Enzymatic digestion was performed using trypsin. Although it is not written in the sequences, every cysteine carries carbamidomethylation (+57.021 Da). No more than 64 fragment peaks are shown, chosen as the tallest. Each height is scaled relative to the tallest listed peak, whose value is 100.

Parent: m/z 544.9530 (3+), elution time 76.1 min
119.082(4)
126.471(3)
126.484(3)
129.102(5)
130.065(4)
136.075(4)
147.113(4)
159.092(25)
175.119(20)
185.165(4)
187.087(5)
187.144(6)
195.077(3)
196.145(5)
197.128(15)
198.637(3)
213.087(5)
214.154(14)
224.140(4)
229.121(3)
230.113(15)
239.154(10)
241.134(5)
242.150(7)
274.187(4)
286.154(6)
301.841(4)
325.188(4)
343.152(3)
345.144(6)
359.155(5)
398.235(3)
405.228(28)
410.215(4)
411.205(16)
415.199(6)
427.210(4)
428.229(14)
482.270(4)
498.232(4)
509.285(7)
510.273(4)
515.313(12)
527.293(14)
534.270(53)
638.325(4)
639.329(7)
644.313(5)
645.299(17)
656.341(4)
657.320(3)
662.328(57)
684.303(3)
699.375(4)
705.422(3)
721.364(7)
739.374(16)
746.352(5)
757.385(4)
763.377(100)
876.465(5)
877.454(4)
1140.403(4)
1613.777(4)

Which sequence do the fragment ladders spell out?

Precursor record: m/z 544.9530 | charge 3+ | neutral mass 1631.837 Da.

The y-ion series, read from the C-terminus, with a start of 19.018 (water plus a proton):
y1 175.119: +156.101 = R
y2 274.187: +99.068 = V
y3 405.228: +131.041 = M
y4 534.270: +129.042 = E
y5 662.328: +128.058 = Q
y6 763.377: +101.049 = T
y7 876.465: +113.088 = L/I
The whole peptide (MH+) lies 756.38 above the last y ion, matching a stretch of undetermined residues

b series (read from the N-terminus; start 1.007, a proton):
b2 242.150: +241.143 = possibly L/I + Q (order not shown)
b3 428.229: +186.079 = W
b4 527.293: +99.064 = V
b5 656.341: +129.048 = E
b6 757.385: +101.044 = T

From these steps alone: [241.143 Da]WVETLTQEMVR. Read L as L or I.

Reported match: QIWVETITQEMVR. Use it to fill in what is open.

241.143 Da is QI, whose residues add up to 241.143.
The peptide's calculated mass is 1631.834 Da.

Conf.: 99%
Ions assigned:
* 159.092 = Imm-W
* 175.119 = y1
* 214.154 = a2
* 224.140 = b2-H2O
* 230.113 = int(TQ)
* 242.150 = b2
* 274.187 = y2
* 286.154 = int(WV)
* 359.155 = int(TQE)
* 405.228 = y3
* 410.215 = b3-H2O
* 411.205 = b3-NH3
* 415.199 = int(WVE)
* 428.229 = b3
* 509.285 = b4-H2O
* 510.273 = b4-NH3
* 527.293 = b4
* 534.270 = y4
* 638.325 = b5-H2O
* 644.313 = y5-H2O
* 645.299 = y5-NH3
* 656.341 = b5
* 662.328 = y5
* 739.374 = b6-H2O
* 746.352 = y6-NH3
* 757.385 = b6
* 763.377 = y6
* 876.465 = y7